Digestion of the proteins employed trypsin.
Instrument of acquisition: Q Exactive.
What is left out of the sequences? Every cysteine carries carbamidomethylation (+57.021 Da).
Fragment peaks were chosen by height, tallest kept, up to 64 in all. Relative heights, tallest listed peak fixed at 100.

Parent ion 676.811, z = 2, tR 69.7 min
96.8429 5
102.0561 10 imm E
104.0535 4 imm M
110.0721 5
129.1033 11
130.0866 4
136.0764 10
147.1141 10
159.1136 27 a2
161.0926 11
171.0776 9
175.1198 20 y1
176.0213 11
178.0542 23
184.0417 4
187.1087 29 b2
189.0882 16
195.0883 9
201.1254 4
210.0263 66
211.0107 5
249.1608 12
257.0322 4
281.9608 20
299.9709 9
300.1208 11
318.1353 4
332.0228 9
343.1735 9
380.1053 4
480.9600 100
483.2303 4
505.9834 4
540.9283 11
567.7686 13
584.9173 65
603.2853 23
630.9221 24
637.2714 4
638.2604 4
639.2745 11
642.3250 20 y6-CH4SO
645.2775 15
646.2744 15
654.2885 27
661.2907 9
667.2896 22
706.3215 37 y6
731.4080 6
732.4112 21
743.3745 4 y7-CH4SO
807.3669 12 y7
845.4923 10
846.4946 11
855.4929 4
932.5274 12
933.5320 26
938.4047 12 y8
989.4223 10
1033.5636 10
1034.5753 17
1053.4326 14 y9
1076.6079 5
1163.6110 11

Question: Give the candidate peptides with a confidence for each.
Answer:
  SVIDMTPETM[Oxidation]GR: very high, 99%